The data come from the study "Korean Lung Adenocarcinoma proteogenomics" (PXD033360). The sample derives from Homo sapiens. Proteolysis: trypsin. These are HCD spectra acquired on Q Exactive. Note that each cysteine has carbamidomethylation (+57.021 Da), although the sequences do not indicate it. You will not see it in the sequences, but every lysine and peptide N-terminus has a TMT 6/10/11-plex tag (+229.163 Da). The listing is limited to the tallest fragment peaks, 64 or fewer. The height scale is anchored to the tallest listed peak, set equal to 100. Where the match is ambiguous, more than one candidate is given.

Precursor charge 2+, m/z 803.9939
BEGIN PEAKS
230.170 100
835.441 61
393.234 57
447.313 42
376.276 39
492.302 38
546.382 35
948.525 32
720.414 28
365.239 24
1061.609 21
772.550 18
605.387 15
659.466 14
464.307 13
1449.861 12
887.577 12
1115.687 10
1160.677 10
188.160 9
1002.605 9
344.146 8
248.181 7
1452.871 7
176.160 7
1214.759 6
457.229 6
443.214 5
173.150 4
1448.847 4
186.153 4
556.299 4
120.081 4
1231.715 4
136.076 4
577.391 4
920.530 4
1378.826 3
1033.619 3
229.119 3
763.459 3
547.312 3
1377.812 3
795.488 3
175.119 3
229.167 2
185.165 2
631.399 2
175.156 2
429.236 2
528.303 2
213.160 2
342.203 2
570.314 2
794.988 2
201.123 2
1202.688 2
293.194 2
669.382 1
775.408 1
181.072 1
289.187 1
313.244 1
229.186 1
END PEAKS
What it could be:
1) YVLDDLIVAK - 99%
Modifications: only the fixed ones | Elemental formula: C70[13C]8H129N13[15N]2O20 | Monoisotopic mass: 1605.9747 Da | Mass error: -0.9 ppm | Matched intensity: 86% | Bonds covered: 9 of 9 | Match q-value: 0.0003
Ion assignments: y(1) at 376.276 | y(2) at 447.313 | y(3) at 546.382 | y(4) at 659.466 | y(5) at 772.550 | y(6) at 887.577 | y(7) at 1002.605 | y(8) at 1115.687 | y(9) at 1214.759 | b(1) at 393.234 | b(2) at 492.302 | b(3) at 605.387 | b(4) at 720.414 | b(5) at 835.441 | b(6) at 948.525 | b(7) at 1061.609 | b(8) at 1160.677 | b(9) at 1231.715 | a(1) at 365.239 | a(2) at 464.307 | a(3) at 577.391 | a(6) at 920.530 | a(7) at 1033.619 | precursor-H2O^2 at 794.988 | precursor-NH3^2 at 795.488 | int. VL-CO at 185.165 | int. LD-CO at 201.123 | int. VL at 213.160 | int. LD at 229.119 | int. DLI at 342.203 | int. LDD at 344.146 | int. VLDD at 443.214 | int. LDDL at 457.229 | Imm-Y at 136.076 | tag ion at 230.170